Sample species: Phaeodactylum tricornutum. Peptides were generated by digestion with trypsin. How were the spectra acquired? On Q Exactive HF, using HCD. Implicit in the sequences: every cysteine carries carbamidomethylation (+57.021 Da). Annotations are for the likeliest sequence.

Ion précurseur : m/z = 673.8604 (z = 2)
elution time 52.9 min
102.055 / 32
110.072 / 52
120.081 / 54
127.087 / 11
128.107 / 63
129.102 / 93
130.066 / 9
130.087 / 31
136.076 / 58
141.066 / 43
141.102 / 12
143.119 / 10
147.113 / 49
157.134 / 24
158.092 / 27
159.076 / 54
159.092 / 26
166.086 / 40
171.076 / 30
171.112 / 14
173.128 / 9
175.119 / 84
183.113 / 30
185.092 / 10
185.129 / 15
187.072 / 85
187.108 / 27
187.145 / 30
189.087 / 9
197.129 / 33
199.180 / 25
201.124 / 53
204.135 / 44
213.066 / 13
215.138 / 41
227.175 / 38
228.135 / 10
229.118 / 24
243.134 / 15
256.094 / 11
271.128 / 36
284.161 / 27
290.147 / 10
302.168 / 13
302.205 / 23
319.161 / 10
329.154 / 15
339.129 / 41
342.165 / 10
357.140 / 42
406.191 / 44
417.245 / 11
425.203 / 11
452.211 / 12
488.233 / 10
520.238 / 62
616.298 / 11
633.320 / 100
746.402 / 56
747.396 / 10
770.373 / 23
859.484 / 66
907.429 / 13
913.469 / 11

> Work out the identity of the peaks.
y1+ = 147.11, y2+ = 204.14, y3+ = 319.16, y4+ = 406.19, y5+ = 520.24, y6+ = 633.32, y7+ = 746.40, y8+ = 859.48, b2+ = 187.07, b5+ = 488.23, y1-H2O+ = 129.10, y1-NH3+ = 130.09, y2-NH3+ = 187.11, y6-NH3+ = 616.30, b3-H2O+ = 256.09, b4-H2O+ = 357.14, a2+ = 159.08, imm E = 102.06

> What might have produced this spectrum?
GESTILILNSN(deam)GK
P(correct): 0.99

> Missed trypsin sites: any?
Count: 0.